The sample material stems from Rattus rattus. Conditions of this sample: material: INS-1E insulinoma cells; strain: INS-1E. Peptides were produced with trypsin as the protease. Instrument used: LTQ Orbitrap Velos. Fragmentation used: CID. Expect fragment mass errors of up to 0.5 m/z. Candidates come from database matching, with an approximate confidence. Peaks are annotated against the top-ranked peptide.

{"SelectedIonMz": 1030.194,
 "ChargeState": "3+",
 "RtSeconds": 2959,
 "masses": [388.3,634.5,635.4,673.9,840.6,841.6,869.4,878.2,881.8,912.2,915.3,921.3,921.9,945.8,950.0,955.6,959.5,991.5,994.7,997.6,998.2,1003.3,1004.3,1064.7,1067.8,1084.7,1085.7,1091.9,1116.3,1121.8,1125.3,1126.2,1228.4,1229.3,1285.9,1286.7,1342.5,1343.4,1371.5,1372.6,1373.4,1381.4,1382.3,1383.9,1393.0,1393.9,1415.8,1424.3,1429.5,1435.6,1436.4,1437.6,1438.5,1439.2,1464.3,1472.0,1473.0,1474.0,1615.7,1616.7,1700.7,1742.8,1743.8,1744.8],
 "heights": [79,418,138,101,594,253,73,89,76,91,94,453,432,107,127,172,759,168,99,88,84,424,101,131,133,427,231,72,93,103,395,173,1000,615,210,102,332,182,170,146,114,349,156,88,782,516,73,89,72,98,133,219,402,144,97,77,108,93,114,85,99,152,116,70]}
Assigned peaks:
mz,ion
1228.4,y23^2+
840.6,y7
921.3,b23^3+
1084.7,y9
1003.3,b17^2+
634.5,b3
1125.3,b19^2+
1381.4,b23^2+
1342.5,y25^2+
841.6,y7 iso1
1085.7,y9 iso1
1285.9,y24^2+
955.6,y8
991.5,b25^3+
1742.8,y16
635.4,b3 iso1
1067.8,b18^2+
1743.8,y16 iso1
1473.0,b12-H2O
945.8,b16^2+
673.9,b10^2+
1116.3,b19-H2O^2+
1474.0,b12-H2O iso1
878.2,b22^3+
881.8,b15^2+
1091.9,y20^2+
Best candidate: (itraq8)-TLDSSVGRPEGSSLAQDEDRQVELPV
Reliability: probable, 90%
Runners-up: nothing close
Mods: an iTRAQ 8-plex tag on the N-terminus; Share of listed intensity explained: 49%; Backbone bonds with an ion: 13 of 25; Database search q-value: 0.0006; Neutral mass: 3087.560 Da; Order taken from the database: S4-V6, G7-E10, G11-A15, R20-V22, L24-P25